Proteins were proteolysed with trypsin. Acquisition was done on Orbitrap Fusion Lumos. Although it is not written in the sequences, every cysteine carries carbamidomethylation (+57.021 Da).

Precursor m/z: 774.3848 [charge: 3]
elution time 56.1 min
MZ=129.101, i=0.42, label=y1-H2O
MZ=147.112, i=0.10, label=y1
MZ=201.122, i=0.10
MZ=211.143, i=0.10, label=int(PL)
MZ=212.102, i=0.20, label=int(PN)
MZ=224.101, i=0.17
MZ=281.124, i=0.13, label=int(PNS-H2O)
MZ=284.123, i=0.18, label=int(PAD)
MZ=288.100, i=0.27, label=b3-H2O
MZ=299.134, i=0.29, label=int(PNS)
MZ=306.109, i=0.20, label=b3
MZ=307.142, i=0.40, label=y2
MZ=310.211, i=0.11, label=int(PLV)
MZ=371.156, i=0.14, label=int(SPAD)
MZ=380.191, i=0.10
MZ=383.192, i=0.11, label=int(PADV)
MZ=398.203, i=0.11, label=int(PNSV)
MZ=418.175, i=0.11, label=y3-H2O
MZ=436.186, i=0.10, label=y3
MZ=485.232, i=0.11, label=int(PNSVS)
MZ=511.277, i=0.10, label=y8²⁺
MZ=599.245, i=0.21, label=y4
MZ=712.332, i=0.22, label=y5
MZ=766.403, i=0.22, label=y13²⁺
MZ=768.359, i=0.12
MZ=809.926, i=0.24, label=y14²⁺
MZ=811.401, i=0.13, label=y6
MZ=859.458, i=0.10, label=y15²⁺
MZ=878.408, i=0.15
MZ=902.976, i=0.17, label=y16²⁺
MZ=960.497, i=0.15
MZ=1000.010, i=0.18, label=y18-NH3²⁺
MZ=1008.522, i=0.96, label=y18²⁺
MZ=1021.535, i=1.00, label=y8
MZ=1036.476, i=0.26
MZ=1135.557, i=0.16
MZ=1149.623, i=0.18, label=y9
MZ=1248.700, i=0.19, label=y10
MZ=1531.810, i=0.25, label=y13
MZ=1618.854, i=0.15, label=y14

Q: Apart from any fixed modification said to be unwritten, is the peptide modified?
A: Yes. Modification entry: oxidation on M3.

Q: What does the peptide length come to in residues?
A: 21 residues long.

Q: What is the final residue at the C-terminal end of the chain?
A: Lysine, symbol K.

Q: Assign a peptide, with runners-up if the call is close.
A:
1. ASM(+15.99)PNSVSPADVKPLVLYECK 0.99

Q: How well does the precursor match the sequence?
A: Expected m/z 774.3887; deviation -5.1 ppm.

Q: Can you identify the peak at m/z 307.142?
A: The peak at m/z 307.142 belongs to y2, i.e. the last 2 residues (CK), charge 1+.

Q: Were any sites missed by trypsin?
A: Zero missed sites.

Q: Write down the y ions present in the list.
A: y1, y2, y3, y4, y5, y6, y8, y9, y10, y13, y14, y15, y16 and y18.